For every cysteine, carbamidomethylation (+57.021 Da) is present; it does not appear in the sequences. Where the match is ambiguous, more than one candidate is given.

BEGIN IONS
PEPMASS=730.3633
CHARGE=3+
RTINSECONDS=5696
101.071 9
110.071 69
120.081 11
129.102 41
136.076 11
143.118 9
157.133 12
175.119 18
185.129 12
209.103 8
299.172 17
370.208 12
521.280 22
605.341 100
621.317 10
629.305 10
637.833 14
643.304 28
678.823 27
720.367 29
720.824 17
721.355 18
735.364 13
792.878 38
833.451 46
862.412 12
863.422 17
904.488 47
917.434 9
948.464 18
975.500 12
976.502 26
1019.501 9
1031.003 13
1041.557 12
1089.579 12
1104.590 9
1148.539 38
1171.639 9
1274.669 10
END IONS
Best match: KGGICAFVDAEHALDPVYAR
Conf.: very high
Modifications: only the fixed ones
Formula: C97H149N27O29S
Mass error: -2.5 ppm
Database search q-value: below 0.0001
Neutral mass: 2188.068 Da
Fragment ions:
m/z 175.12: y1
m/z 605.34: y5
m/z 720.37: y6
m/z 833.45: y7
m/z 904.49: y8
m/z 1041.56: y9
m/z 521.28: y9²⁺
m/z 621.32: y11²⁺
m/z 917.43: y16²⁺
m/z 1031.00: y19²⁺
m/z 948.46: b9
m/z 1019.50: b10
m/z 1148.54: b11
m/z 643.30: b12²⁺
m/z 678.82: b13²⁺
m/z 735.36: b14²⁺
m/z 792.88: b15²⁺
m/z 157.13: AL-CO internal
m/z 185.13: AL internal
m/z 209.10: HA internal
m/z 110.07: imm H
m/z 120.08: imm F
m/z 136.08: imm Y

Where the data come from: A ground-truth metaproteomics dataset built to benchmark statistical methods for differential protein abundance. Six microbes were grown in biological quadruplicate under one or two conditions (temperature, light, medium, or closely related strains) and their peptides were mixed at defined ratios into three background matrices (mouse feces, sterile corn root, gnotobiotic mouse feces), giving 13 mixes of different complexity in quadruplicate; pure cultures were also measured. The protease here was trypsin. Mass spectrometer: Orbitrap Exploris 480. Fragmentation method: HCD.